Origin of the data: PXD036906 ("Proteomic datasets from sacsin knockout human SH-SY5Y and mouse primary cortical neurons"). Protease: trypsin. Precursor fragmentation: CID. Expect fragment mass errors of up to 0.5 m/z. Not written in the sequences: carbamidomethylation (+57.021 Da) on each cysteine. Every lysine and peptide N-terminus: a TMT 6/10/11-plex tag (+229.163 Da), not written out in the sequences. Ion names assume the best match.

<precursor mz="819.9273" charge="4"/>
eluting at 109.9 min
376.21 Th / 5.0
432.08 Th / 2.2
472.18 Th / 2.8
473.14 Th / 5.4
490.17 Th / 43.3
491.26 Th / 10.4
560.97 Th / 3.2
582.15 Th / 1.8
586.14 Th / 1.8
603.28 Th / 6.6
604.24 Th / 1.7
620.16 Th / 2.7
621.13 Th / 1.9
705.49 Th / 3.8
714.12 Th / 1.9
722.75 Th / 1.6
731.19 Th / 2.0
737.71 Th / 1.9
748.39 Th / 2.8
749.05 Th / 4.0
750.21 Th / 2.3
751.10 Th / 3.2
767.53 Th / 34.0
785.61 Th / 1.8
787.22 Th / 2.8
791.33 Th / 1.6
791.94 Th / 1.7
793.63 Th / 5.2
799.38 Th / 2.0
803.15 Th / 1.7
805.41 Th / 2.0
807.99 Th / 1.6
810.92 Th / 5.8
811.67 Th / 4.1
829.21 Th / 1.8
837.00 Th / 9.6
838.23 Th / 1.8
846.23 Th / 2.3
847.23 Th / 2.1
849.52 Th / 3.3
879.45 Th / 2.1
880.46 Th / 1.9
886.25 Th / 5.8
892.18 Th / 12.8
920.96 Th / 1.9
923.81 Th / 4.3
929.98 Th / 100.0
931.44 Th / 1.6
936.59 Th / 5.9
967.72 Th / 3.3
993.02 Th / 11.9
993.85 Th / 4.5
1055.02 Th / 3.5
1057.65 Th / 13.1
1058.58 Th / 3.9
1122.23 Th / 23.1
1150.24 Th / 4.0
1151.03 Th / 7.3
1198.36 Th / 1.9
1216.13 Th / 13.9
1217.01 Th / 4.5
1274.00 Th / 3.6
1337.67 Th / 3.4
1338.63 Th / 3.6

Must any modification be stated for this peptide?
Negative.

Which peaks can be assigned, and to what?
376.21 = y(1) +K | 490.17 = y(2) +N | 603.28 = y(3) +I | 787.22 = b(5) | 936.59 = b(14)++ | 993.02 = b(15)++ +I | 1057.65 = b(16)++ +E | 1122.23 = b(17)++ +E | 1216.13 = b(19)++ +GM | 1337.67 = b(21)++ +DQ | 472.18 = y(2)-H2O | 473.14 = y(2)-NH3 | 837.00 = y(12)-H2O++ | 491.26 = y(2) M+1 | 604.24 = y(3) M+1

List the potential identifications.
TLVMLDEQGEQLERIEEGMDQINK (high, 99%)